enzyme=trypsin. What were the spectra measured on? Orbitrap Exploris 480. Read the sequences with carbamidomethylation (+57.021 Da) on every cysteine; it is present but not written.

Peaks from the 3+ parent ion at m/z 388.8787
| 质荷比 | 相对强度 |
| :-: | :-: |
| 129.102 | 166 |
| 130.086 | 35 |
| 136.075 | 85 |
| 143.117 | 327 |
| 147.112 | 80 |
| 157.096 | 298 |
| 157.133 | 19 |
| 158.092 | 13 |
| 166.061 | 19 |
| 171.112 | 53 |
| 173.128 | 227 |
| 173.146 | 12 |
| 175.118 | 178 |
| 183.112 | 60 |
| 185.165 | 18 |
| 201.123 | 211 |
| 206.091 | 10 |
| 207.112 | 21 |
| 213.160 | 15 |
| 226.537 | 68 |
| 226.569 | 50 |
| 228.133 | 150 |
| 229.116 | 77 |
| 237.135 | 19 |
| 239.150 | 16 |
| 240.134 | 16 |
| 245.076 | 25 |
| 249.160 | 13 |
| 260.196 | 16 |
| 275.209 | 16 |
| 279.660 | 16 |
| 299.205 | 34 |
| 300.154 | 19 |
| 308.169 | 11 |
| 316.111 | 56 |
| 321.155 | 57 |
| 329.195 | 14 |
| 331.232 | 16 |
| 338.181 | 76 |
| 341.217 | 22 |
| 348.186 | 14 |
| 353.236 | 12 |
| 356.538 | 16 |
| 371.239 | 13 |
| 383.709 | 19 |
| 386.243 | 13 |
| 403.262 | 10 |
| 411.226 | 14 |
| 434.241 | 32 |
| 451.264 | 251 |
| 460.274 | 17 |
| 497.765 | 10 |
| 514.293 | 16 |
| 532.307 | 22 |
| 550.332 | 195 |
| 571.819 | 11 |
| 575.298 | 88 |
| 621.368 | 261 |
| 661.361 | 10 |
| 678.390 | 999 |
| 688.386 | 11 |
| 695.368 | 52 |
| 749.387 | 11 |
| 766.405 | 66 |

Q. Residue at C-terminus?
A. Lysine [K].

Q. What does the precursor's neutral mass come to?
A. 1163.614 Da = 3 × (m/z − 1.00728).

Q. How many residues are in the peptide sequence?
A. A total of 10 residues.

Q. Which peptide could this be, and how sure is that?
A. GIDLAYEQKK
Match confidence: 0.99

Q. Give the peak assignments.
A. 147.11 is y1 | 275.21 is y2 | 403.26 is y3 | 532.31 is y4 | 695.37 is y5 | 348.19 is y5^2 | 766.41 is y6 | 383.71 is y6^2 | 497.77 is y8^2 | 171.11 is b2 | 129.10 is y1-H2O | 130.09 is y1-NH3 | 386.24 is y3-NH3 | 514.29 is y4-H2O | 749.39 is y6-NH3 | 143.12 is a2 | 136.08 is imm. Y

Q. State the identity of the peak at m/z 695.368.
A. Peak m/z 695.368 -> y5: the last 5 residues (YEQKK), charge 1+.

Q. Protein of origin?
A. Amino acid/amide ABC transporter substrate-binding protein, HAAT family (Ferpe_1497, H9UDH3), residues 42 to 51.

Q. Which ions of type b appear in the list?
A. b2.

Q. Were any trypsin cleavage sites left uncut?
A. Missed after K9; count 1.